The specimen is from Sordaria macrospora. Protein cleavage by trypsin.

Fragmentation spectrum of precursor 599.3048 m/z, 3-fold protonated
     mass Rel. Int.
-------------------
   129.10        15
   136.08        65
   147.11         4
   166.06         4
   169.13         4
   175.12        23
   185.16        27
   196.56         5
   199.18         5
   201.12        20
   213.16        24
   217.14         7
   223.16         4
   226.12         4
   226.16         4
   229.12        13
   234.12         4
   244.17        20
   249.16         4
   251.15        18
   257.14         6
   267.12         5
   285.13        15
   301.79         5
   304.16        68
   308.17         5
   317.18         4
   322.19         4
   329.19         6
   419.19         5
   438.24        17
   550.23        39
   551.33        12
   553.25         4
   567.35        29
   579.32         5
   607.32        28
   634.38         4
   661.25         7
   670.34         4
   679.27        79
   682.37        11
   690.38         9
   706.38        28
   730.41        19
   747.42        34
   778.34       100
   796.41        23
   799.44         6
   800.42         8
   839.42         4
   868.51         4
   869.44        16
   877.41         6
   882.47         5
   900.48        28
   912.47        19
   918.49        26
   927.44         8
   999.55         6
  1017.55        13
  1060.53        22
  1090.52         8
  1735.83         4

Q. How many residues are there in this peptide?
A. The peptide is 16 residues long.

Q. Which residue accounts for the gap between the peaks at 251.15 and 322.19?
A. It works out to 71.04, which fits alanine (A) (residue mass 71.04).

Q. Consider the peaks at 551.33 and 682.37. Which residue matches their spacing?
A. That is a gap of 131.04, so it matches methionine (M) (residue mass 131.04).

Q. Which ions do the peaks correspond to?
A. 147.11 is y1 | 244.17 is y2 | 438.24 is y4 | 551.33 is y5 | 682.37 is y6 | 796.41 is y7 | 927.44 is y8 | 1090.52 is y9 | 251.15 is b2 | 322.19 is b3 | 607.32 is b6 | 304.16 is b6^2 | 706.38 is b7 | 869.44 is b8 | 129.10 is y1-H2O | 223.16 is a2 | 579.32 is a6 | 308.17 is internal IGH | 136.08 is imm. Y

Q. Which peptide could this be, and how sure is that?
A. LHAN(deam)GIVYMNMIGHPK
Confidence in the match: highly likely
Probably co-isolated: KPEVLYSTVVEMDER, charge 3, m/z 598.97; its peaks: 175.12 is y1 | 226.16 is b2 | 419.19 is y3 | 550.23 is y4 | 567.35 is b5 | 679.27 is y5 | 730.41 is b6 | 778.34 is y6 | 877.41 is y7 | 918.49 is b8 | 1017.55 is b9